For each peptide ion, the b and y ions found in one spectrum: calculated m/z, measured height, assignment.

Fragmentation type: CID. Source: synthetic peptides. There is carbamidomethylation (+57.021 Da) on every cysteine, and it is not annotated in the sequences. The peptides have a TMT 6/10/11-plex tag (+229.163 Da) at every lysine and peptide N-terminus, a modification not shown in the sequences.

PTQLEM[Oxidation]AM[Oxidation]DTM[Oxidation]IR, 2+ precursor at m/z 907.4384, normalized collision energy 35
536.286 100 y4
669.413 25 b4
798.456 75 b5
1016.528 25 b7
1278.591 75 b9

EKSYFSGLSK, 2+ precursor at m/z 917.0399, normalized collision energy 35
359.213 13 b1
376.276 49 y1
463.308 62 y2
557.321 2 b5 2+
576.392 22 y3
600.837 4 b6 2+
629.348 14 b7 2+
633.413 59 y4
685.890 20 b8 2+
716.471 48 b2
720.445 63 y5
729.406 17 b9 2+
737.937 100 y9 2+
803.503 35 b3
867.514 58 y6
966.566 45 b4
1030.577 36 y7
1113.635 49 b5
1117.609 64 y8
1200.667 33 b6
1257.688 36 b7
1370.772 58 b8
1457.804 39 b9
1474.867 27 y9

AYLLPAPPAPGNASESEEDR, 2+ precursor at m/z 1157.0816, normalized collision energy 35
464.271 28 b2
548.231 1 y4
577.355 55 b3
635.263 6 y5
690.439 80 b4
728.321 10 y14 2+
764.306 1 y6
787.492 7 b5
812.366 1 y16 2+
851.338 2 y7
858.529 42 b6
922.375 3 y8
955.581 2 b7
1036.418 2 y9
1093.439 3 y10
1123.671 8 b9
1190.492 19 y11
1261.529 5 y12
1358.582 6 y13
1455.635 60 y14
1526.672 5 y15
1623.724 100 y16
1678.900 2 b15
1736.809 11 y17
1849.893 3 y18
1894.975 1 b17

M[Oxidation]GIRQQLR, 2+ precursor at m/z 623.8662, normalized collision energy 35
175.119 9 y1
288.203 9 y2
377.206 9 b1
416.262 14 y3
434.227 9 b2
435.767 23 y7 2+
480.268 14 b6 2+
536.810 59 b7 2+
544.320 64 y4
547.311 14 b3
700.421 5 y5
703.412 27 b4
831.471 9 b5
870.527 23 y7
959.529 9 b6
1072.614 100 b7